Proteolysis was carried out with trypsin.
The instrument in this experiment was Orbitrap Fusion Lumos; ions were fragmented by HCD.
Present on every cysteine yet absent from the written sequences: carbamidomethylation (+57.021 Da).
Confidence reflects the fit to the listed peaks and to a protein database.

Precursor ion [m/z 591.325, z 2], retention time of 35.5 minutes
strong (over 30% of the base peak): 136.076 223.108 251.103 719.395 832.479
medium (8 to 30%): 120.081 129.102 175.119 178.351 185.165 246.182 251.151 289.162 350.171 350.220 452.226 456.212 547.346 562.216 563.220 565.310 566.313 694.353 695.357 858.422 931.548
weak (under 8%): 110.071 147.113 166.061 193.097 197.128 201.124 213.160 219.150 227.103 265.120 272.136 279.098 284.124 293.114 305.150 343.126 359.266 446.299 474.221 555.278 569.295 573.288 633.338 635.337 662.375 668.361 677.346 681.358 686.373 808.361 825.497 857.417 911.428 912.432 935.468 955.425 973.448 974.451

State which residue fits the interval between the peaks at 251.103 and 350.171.
A residue mass of 99.068, that of valine (V), matches the observed gap of 99.068.

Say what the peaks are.
147.113 y1 | 246.182 y2 | 359.266 y3 | 446.299 y4 | 547.346 y5 | 662.375 y6 | 719.395 y7 | 832.479 y8 | 931.548 y9 | 251.103 b2 | 350.171 b3 | 129.102 y1-18 | 223.108 a2 | 185.165 int(VL-28) | 201.124 int(SI) | 213.160 int(VL) | 136.076 immonium Y

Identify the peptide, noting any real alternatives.
SYVLGDTSIVK - almost certain
Probably co-isolated: IHVPEGYDYELYNR/3 at m/z 589.95, with 175.119 y1 | 251.151 b2 | 289.162 y2 | 350.220 b3 | 452.226 y3 | 565.310 y4 | 633.338 b6 | 694.353 y5 | 857.417 y6 | 911.428 b8